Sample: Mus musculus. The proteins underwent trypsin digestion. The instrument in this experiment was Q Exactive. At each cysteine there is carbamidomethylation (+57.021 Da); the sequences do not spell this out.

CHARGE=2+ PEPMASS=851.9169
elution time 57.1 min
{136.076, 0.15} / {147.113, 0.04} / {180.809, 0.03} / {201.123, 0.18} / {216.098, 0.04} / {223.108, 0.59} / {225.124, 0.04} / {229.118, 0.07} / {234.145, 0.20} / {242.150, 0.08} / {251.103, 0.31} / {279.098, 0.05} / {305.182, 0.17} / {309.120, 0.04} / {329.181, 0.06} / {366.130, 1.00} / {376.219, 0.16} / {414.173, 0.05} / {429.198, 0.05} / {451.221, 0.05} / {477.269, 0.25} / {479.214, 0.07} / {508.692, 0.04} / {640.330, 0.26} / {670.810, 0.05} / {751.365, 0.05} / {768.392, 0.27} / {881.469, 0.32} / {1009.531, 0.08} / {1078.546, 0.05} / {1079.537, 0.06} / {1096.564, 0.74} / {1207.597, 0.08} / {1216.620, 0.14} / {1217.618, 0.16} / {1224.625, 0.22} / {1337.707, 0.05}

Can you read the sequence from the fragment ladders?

Precursor m/z = 851.9169, charge = 2+, neutral mass = 1701.819 Da.

y ladder, starting at 19.018 for water plus a proton, read from the C-terminus:
y1 147.113: +128.095 = K
y2 234.145: +87.032 = S
y3 305.182: +71.037 = A
y4 376.219: +71.037 = A
y5 477.269: +101.050 = T
y6 640.330: +163.061 = Y
y7 768.392: +128.062 = Q
y8 881.469: +113.077 = L/I
y9 1009.531: +128.062 = Q
y10 1096.564: +87.033 = S
y11 1224.625: +128.061 = Q
y12 1337.707: +113.082 = L/I
End of the y ladder to MH+: 365.12 = unidentified residues

Start at 1.007 (a proton) and follow the b series from the N-terminus:
b2 251.103: +250.096 = a gap (could be S + Y, in either order)
b3 366.130: +115.027 = D
b4 479.214: +113.084 = L/I

Partial sequence: <250.096>DLQSQLQYTAASK. Mass does not tell L from I, so L stands for either.

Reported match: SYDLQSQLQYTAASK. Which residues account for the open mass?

250.096 = SY (calculated 250.095)
Calculated mass 1701.821 Da; observed 1701.819 Da.

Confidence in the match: secure
Marked peaks: 366.130 = b3+, 1096.564 = y10+, 223.108 = a2+, 881.469 = y8+, 251.103 = b2+, 768.392 = y7+, 640.330 = y6+, 477.269 = y5+, 1224.625 = y11+, 234.145 = y2+, 201.123 = DL-CO internal, 305.182 = y3+, 376.219 = y4+, 136.076 = Y immonium, 1207.597 = y11-NH3+, 1009.531 = y9+, 242.150 = LQ internal, 479.214 = b4+, 229.118 = DL internal, 1079.537 = y10-NH3+, 329.181 = LQS internal, 1337.707 = y12+, 1078.546 = y10-H2O+, 751.365 = y7-NH3+, 451.221 = a4+, 279.098 = YD internal, 147.113 = y1+, 216.098 = QS internal